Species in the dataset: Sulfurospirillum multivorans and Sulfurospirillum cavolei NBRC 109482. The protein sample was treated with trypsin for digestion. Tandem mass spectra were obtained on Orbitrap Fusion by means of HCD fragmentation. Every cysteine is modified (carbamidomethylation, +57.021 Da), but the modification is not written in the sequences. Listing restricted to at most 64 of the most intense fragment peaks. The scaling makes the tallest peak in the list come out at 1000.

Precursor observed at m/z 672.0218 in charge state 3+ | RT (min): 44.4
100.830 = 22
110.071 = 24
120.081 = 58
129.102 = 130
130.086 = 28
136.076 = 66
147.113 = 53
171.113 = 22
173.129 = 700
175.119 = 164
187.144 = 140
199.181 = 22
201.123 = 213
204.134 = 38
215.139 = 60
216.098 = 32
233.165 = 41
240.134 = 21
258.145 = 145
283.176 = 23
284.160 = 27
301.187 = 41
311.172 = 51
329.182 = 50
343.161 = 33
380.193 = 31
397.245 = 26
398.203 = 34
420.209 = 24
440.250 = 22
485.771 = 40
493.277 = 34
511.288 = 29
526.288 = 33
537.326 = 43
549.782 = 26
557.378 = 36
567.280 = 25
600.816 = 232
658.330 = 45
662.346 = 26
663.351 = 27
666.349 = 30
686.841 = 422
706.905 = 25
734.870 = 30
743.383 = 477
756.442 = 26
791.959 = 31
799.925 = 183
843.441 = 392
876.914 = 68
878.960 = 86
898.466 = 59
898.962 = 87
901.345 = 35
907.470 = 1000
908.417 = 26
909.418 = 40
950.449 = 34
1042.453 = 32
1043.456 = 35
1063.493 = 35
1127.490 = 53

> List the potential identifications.
SIGASILGDTEYGGRPHKR
Assignment confidence: 99%
Other candidates: nothing close

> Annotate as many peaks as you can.
110.07 imm(H)
136.08 imm(Y)
171.11 internal IG
173.13 a2
175.12 y1
201.12 b2
216.10 internal GAS
240.13 b3-H2O
258.15 b3
301.19 a4
311.17 b4-H2O
329.18 b4
398.20 b5-H2O
485.77 y8^2
511.29 b6-H2O
537.33 y4
600.82 y10^2
658.33 y11^2
666.35 parent-NH3^3
686.84 y12^2
734.87 y13-NH3^2
743.38 y13^2
799.93 y14^2
843.44 y15^2
878.96 y16^2
898.47 y17-H2O^2
898.96 y17-NH3^2
907.47 y17^2